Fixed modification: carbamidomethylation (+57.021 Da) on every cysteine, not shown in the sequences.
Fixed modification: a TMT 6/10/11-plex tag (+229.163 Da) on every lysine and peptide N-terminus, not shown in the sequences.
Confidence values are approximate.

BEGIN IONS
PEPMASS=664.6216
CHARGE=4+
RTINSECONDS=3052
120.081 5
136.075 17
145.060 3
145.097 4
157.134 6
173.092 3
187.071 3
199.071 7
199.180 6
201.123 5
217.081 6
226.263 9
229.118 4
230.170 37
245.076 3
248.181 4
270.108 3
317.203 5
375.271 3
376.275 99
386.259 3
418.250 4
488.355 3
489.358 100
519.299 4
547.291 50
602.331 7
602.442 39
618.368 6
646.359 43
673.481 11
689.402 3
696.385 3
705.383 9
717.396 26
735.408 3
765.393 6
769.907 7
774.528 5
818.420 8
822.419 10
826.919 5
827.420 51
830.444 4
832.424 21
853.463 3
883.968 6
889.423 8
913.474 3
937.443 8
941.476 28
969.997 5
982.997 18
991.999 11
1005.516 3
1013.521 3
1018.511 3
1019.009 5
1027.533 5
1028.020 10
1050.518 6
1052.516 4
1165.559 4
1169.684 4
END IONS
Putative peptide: STEVAN(deam)GYKEDIDTALLK
Probability correct: 99%
PTMs: deamidation on N6
Formula: C109[13C]12H198N23[15N]3O39
Mass error: -1.9 ppm
Share of listed intensity explained: 84%
Taxon: Homo sapiens
Precursor neutral mass: 2654.457 Da
Order taken from the database: G7-Y8
Assigned peaks:
376.275	y1
489.358	y2
602.442	y3
673.481	y4
774.528	y5
317.203	b1
418.250	b2
547.291	b3
646.359	b4
717.396	b5
832.424	b6
1052.516	b8
705.383	b9^2+
769.907	b10^2+
827.420	b11^2+
883.968	b12^2+
941.476	b13^2+
991.999	b14^2+
696.385	b9-18^2+
818.420	b11-18^2+
982.997	b14-18^2+
1018.511	b15-18^2+
1019.009	b15-17^2+
519.299	a3
618.368	a4
689.402	a5
145.097	TA-28 internal
173.092	TA internal
187.071	AN(deam) internal
199.071	DT-18 internal
201.123	EV-28 internal
217.081	DT internal
229.118	EV internal
245.076	ED internal
602.331	KED internal
765.393	YKED internal
136.075	Y immonium
230.170	whole tag

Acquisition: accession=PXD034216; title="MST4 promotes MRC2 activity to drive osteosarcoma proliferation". The sample under study is from Homo sapiens. The study examines how the kinase MST4 drives osteosarcoma cell proliferation. SaOS-2 osteosarcoma cells overexpressing MST4 were compared with empty-vector control cells (three dish replicates each) by TMT-labelled quantitative proteomics, with follow-up PRM validation and siRNA knockdown of candidate proteins. Conditions of this sample: strain: SaOS-2; material: osteosarcoma cells; tmt mix: MST4 overexpression and empty vector control, three replicates each. Digestion: trypsin. Setup: Orbitrap Fusion, HCD.